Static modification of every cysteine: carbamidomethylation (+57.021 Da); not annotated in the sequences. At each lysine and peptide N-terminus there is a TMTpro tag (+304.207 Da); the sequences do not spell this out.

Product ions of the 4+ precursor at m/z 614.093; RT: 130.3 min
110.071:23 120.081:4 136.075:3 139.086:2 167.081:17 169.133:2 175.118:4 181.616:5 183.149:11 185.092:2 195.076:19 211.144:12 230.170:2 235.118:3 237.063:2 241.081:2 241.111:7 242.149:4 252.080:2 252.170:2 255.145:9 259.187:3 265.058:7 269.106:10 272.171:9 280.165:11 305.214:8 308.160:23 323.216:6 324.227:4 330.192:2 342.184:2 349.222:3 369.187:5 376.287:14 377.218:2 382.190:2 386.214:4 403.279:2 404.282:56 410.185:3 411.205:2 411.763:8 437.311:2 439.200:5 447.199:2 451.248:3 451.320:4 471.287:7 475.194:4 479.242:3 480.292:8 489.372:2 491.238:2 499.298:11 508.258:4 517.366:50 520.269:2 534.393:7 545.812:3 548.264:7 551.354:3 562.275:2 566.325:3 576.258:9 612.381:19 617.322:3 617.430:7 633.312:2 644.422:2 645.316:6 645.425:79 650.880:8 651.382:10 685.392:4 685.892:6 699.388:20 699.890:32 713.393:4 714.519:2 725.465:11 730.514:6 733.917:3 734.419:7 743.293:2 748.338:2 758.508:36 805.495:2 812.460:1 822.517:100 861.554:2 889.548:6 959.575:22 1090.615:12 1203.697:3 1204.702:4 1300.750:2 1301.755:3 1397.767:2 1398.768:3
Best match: VIQLMPS(ph)PIMHPLILNPR, confident
Molecular formula: C103[13C]7H187N26[15N]2O28PS2; Matched intensity: 71%; Measured neutral mass: 2452.343 Da; Order not fixed by the main ion series: P6-S7
Fragment annotation:
mz,ion
110.07,Imm-H
175.12,y1
183.15,int PI-28
211.14,int PI
235.12,int HP
237.06,int PS(ph)-28
241.11,int MH-28
242.15,int IQ
255.15,y2-17
265.06,int PS(ph)
269.11,int MH
272.17,y2
305.21,cleaved tag
324.23,int PLI
342.18,int LMP
369.19,y3-17
376.29,a1
382.19,int IMH
386.21,y3
404.28,b1
411.76,y7(2+)
437.31,int PLIL
475.19,int PS(ph)PI
479.24,int PIMH
480.29,y8(2+)
489.37,a2
499.30,y4
517.37,b2
545.81,y9(2+)
551.35,int PLILN
612.38,y5
617.43,a3
645.43,b3
650.88,y11(2+)
651.38,y11(2+) isotope
685.39,y12-98(2+)
685.89,y12-98(2+) isotope
725.47,y6
730.51,a4
733.92,y13-98(2+)
743.29,int PS(ph)PIMH
758.51,b4
805.50,y7-17
822.52,y7
861.55,a5
889.55,b5
959.58,y8
1090.62,y9
1203.70,y10
1300.75,y11
1301.76,y11 isotope

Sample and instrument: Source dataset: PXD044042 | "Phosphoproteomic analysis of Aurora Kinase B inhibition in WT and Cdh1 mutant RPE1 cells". In terms of species, the sample is from Homo sapiens. Recorded for this sample: strain: RPE1; material: cells; tmt mix: wild type and Cdh1 mutant, barasertib and untreated. Digest: trypsin. Peptides were fragmented with HCD and the spectra were recorded on Orbitrap Eclipse.